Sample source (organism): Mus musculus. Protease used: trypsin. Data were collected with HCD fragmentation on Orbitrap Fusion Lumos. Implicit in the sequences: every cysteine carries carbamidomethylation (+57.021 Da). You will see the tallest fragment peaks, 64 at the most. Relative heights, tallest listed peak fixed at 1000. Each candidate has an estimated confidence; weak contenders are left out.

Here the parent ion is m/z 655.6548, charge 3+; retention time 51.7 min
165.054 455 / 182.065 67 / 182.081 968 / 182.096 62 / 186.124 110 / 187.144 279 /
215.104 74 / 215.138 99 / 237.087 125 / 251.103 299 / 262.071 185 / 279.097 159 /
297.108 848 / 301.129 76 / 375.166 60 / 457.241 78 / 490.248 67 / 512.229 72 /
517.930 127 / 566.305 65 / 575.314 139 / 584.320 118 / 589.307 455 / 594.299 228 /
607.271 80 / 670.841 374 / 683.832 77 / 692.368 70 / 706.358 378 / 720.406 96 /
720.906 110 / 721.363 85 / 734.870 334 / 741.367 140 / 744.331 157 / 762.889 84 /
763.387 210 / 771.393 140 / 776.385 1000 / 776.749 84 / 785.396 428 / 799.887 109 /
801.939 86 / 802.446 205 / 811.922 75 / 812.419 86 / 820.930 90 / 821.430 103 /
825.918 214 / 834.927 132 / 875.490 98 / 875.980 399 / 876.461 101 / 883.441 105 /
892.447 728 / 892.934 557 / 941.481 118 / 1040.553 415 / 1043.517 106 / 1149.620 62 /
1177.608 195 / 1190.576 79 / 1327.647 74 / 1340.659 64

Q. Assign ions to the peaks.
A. y1+ 182.08, y2+ 297.11, b2+ 186.12, b5+ 457.24, b6+ 594.30, b7+ 741.37, b9+ 941.48, b10+ 1040.55, b11+ 1177.61, b11++ 589.31, b12++ 670.84, b13++ 706.36, b14++ 734.87, b15++ 785.40, b16++ 834.93, b17++ 892.45, y2-H2O+ 279.10, y6-H2O+ 607.27, b15-H2O++ 776.39, b16-H2O++ 825.92, b17-H2O++ 883.44, a6+ 566.31, a11+ 1149.62, internal VD 215.10, internal HY 301.13

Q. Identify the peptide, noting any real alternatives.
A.
- GKAEAHFSLVHYAGTVDY, probability 99%

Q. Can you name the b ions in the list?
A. b2, b5, b6, b7, b9, b10, b11, b12, b13, b14, b15, b16 and b17.

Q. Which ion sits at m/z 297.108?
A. You are looking at y2+ at m/z 297.108, which corresponds to the last 2 residues (DY), charge 1+.